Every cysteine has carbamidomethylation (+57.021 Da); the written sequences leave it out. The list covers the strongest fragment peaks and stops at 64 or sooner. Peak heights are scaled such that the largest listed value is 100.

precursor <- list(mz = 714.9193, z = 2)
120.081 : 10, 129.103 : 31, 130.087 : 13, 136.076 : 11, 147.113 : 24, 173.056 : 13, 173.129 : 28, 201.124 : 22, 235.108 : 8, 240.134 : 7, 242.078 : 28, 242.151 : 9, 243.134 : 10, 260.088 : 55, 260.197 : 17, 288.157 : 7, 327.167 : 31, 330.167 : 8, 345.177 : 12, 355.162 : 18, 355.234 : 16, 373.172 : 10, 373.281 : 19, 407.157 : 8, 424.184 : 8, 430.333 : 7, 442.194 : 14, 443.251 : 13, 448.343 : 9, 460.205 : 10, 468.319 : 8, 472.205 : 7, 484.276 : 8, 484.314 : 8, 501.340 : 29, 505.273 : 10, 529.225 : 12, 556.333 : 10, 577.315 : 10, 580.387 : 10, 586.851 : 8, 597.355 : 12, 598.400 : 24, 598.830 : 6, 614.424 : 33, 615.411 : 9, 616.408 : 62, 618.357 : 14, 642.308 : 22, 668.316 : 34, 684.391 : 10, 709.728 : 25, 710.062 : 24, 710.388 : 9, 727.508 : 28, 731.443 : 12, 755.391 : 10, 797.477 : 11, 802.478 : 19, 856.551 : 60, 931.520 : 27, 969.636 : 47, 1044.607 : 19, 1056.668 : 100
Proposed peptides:
- GDSLSLEILQIIK (99%)
PTMs: none | Molecular formula: C64H113N15O21 | Calculated mass: 1427.8235 Da | Bond coverage: 11 of 12 | Protein match: Signal recognition particle subunit SRP68 (SRP68, Q9UHB9) | Location: 55-67 | Species: Homo sapiens | Precursor neutral mass: 1427.824 Da
Marked peaks: {"y1-18": 129.103, "y1-17": 130.087, "y1": 147.113, "b2": 173.056, "SL-28 internal": 173.129, "SL internal": 201.124, "b3-18": 242.078, "LQ internal": 242.151, "LE internal": 243.134, "b3": 260.088, "y2": 260.197, "SLS internal": 288.157, "SLE internal": 330.167, "a4": 345.177, "b4-18": 355.162, "ILQ internal": 355.234, "b4": 373.172, "y3": 373.281, "b5-18": 442.194, "LSLE internal": 443.251, "b5": 460.205, "ILQI internal": 468.319, "EILQ internal": 484.276, "y4-17": 484.314, "y4": 501.340, "y5": 614.424, "y6": 727.508, "y7": 856.551, "y8": 969.636, "y9": 1056.668}

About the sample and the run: Sample origin: Homo sapiens. Fragmentation was done with HCD.